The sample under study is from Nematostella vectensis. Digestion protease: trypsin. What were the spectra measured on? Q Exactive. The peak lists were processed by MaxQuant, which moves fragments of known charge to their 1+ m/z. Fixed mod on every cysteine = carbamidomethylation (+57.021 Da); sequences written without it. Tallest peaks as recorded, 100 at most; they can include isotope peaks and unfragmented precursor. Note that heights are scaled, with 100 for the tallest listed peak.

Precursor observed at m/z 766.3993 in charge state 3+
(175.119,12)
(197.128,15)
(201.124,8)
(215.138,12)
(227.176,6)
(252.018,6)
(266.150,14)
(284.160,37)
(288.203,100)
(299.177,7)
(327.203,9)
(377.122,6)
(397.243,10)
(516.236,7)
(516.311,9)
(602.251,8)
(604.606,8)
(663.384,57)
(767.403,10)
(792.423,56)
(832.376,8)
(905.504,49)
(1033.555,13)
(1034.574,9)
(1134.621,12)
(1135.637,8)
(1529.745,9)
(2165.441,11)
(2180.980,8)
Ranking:
- ITSLPSGICSFTQLEFLDLR (90%)
Modified residues: only the fixed ones
Elemental formula: C103H165N25O32S
Theoretical neutral mass: 2296.1773 Da
Mass error: -0.5 ppm
Intensity explained: 75%
From protein: Leucine-rich repeat-containing protein 40 (NEMVEDRAFT_v1g159727, A7RKB1)
Residues: 461-480
Organism: Nematostella vectensis
Measured neutral mass: 2296.176 Da
Residues the ladder does not order: I1-T2, S3-F11, L17-D18
Peak identities:
| m/z | ion |
|---|---|
| 175.119 | y1 |
| 288.203 | y2 |
| 516.311 | y4 |
| 663.384 | y5 |
| 792.423 | y6 |
| 905.504 | y7 |
| 1033.555 | y8 |
| 1134.621 | y9 |
| 215.138 | b2 |
| 197.128 | b2-H2O |
| 284.160 | b3-H2O |
| 397.243 | b4-H2O |
| 201.124 | int(SL) |